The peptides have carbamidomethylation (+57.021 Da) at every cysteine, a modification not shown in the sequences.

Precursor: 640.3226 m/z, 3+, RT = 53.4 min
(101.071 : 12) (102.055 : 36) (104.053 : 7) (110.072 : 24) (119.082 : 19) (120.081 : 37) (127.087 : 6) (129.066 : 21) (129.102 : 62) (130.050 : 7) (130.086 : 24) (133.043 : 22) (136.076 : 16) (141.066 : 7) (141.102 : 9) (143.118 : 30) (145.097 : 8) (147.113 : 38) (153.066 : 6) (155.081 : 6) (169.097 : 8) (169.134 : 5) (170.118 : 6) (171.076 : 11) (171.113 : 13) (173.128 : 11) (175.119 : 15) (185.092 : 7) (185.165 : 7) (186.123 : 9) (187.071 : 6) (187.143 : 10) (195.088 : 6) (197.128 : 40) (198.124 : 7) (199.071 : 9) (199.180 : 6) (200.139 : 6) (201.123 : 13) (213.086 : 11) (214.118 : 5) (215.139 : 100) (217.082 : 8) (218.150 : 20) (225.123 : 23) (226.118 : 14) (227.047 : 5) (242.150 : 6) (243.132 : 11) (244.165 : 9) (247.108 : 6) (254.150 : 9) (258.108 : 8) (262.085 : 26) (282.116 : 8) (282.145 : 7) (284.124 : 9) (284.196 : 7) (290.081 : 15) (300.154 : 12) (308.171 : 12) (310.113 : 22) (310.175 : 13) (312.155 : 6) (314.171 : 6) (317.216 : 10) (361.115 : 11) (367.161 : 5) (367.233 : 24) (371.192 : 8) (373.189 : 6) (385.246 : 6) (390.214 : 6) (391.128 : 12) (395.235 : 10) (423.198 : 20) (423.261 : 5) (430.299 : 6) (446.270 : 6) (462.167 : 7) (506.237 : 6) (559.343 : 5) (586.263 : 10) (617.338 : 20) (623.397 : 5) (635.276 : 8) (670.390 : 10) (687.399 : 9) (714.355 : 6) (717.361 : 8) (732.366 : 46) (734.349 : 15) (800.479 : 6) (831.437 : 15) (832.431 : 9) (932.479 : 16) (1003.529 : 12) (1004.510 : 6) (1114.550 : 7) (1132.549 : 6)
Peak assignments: 147.113 [y1], 310.175 [y2], 423.261 [y3], 617.338 [y5], 732.366 [y6], 831.437 [y7], 932.479 [y8], 1003.529 [y9], 1132.549 [y10], 243.132 [b2], 300.154 [b3], 129.102 [y1-H2O], 130.086 [y1-NH3], 1114.550 [y10-H2O], 225.123 [b2-H2O], 282.145 [b3-H2O], 395.235 [b4-H2O], 102.055 [a1], 215.139 [a2], 284.196 [internal-IGL], 308.171 [internal-GHL], 310.113 [internal-N(+0.98)GH], 361.115 [internal-CEA], 385.246 [internal-GLLT], 391.128 [internal-TCE], 423.198 [internal-N(+0.98)GHL], 462.167 [internal-TCEA], 110.072 [H immonium], 133.043 [C(cam) immonium], 136.076 [Y immonium]
Hits:
  EIGLLTCEATVN(+0.98)GHLYK, probability 0.99
Formula: C84H135N21O28S | Theoretical neutral mass: 1917.9506 Da | Error: -2.4 ppm | Matched intensity: 47% | Protein match: Vascular endothelial growth factor receptor 1 (FLT1, P17948) | Residues: 201-217 | Organism: Homo sapiens | Neutral mass: 1917.946 Da | Order not shown by the fragments: E1-I2, L4-C7, G13-H14

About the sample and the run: This one is from Homo sapiens. The protease used was trypsin. The method of fragmentation was HCD.